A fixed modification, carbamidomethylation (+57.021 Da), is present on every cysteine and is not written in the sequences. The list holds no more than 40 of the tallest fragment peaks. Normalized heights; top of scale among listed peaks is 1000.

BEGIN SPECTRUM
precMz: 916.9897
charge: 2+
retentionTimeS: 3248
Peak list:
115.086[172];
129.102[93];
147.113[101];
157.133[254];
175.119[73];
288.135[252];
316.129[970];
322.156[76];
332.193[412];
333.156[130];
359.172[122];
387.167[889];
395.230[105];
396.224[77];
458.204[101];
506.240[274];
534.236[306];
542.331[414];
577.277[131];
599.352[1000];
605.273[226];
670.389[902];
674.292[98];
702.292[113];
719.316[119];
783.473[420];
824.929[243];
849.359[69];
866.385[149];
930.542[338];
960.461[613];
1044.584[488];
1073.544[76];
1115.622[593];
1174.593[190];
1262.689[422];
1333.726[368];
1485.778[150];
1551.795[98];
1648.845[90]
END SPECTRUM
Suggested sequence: ALPW[Dioxidation]AFANFIAGPIGQK 0.90
PTMs: dioxidation on W4
Formula: C88H129N21O22
Calculated monoisotopic mass: 1831.9621 Da
Precursor error: +1.5 ppm
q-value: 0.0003
Neutral mass: 1831.965 Da
Interpreted peaks: 129.10 y1-H2O, 147.11 y1, 157.13 a2, 288.14 int(PW[Dioxidation]-CO), 316.13 int(PW[Dioxidation]), 332.19 y3, 333.16 int(FAN), 387.17 int(PW[Dioxidation]A), 396.22 int(PIGQ), 534.24 int(PW[Dioxidation]AF), 542.33 y5, 599.35 y6, 605.27 int(PW[Dioxidation]AFA), 670.39 y7, 719.32 int(PW[Dioxidation]AFAN), 783.47 y8, 824.93 y15²⁺, 930.54 y9, 1044.58 y10, 1115.62 y11, 1262.69 y12, 1333.73 y13, 1551.80 y14, 1648.85 y15

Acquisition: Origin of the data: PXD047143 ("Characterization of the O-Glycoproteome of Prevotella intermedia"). The sample was taken from Prevotella intermedia ATCC 25611 = DSM 20706. Conditions of this sample: strain: ATCC 25611. Proteolysis: trypsin. These spectra were measured on Orbitrap Fusion Lumos.